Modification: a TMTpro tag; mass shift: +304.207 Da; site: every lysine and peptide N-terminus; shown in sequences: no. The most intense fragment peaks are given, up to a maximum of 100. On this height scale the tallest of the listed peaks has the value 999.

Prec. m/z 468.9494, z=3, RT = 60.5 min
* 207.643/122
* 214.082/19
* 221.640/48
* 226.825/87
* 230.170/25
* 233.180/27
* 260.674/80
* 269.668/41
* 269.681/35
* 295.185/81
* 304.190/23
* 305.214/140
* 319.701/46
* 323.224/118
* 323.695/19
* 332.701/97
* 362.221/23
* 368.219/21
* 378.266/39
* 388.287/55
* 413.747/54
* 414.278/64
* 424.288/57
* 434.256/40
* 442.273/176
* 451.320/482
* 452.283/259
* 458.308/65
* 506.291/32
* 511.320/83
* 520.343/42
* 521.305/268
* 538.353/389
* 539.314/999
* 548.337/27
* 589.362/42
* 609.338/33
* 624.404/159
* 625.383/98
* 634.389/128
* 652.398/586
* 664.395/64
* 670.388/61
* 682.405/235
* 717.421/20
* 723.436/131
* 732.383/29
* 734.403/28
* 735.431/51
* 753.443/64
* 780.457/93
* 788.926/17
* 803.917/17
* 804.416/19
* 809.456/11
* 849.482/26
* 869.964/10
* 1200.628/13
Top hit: FSIAGSSK
P(correct): 99%
Modified residues: only the fixed ones | Error: -0.4 ppm | Intensity explained: 75% | Cleavages seen: 7 of 7 | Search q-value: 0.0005 | Source protein: UDP-3-O-acylglucosamine N-acyltransferase (lpxD, Q6MPA8) | Protein positions: 267-274 | Neutral mass: 1403.826 Da
Peak assignments: 260.674 (y2-H2O²⁺), 269.681 (y2²⁺), 304.190 (y3-H2O²⁺), 305.214 (cleaved tag), 332.701 (y4-H2O²⁺), 368.219 (y5-H2O²⁺), 424.288 (a1), 451.320 (y1), 452.283 (b1), 511.320 (a2), 520.343 (y2-H2O), 521.305 (b2-H2O), 538.353 (y2), 539.314 (b2), 624.404 (a3), 625.383 (y3), 634.389 (b3-H2O), 652.398 (b3), 664.395 (y4-H2O), 682.405 (y4), 723.436 (b4), 735.431 (y5-H2O), 753.443 (y5), 780.457 (b5), 849.482 (b6-H2O)

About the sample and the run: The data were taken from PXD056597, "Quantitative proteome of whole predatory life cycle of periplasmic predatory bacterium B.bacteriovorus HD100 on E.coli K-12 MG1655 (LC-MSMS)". Material from Bdellovibrio bacteriovorus HD100 was analysed. The proteins had been digested by trypsin. These spectra were measured on Orbitrap Fusion Lumos.